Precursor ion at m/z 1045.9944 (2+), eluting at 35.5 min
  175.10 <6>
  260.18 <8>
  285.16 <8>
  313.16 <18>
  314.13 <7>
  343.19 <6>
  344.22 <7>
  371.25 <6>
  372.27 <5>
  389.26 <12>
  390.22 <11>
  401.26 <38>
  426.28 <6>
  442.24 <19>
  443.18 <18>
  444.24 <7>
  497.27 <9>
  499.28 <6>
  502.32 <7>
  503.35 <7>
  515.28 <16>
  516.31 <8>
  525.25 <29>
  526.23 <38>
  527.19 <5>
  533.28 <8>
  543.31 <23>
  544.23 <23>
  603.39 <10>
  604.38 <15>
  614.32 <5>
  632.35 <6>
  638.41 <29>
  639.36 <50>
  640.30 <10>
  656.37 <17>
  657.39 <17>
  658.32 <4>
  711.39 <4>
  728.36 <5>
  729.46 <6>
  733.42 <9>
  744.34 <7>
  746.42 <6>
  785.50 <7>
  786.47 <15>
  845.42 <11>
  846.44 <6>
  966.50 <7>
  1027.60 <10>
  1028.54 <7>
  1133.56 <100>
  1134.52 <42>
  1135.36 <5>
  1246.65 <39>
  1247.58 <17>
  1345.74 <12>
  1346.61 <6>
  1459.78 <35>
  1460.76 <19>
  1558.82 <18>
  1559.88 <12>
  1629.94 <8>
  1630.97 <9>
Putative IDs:
* DSSATAVNVIPYEVEDPER 99%
Modifications: none
Elemental formula: C89H139N23O35
Calculated mass: 2089.9804 Da
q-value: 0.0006
Residues the ladder does not order: D1-T5, P11-E13, V14-E15, P17-R19
Labelled peaks:
1133.56  y9
1134.52  y9 13C
1246.65  y10
401.26  y3
1459.78  y12
1460.76  y12 13C
1558.82  y13
1247.58  y10 13C
515.28  b6-18
604.38  a7
1559.88  y13 13C
1345.74  y11
845.42  b9
1027.60  a11
1630.97  y14 13C
1629.94  y14
516.31  y4
533.28  b6
344.22  b4-17
744.34  y6
746.42  b8
499.28  y4-17
632.35  b7
729.46  b8-17
1346.61  y11 13C
343.19  b4-18
846.44  b9 13C
614.32  b7-18
728.36  b8-18

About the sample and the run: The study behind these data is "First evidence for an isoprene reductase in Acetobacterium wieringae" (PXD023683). The sample: organism: enrichment culture (Acetobacterium wieringae and Comamonas sp.); material: cells; medium: H2/bicarbonate minimal medium; treatment: isoprene; time: 10 days. For digestion, trypsin was used. Precursors were fragmented using HCD; instrument: Orbitrap Fusion Lumos. Fragment m/z values are accurate only to about 0.5.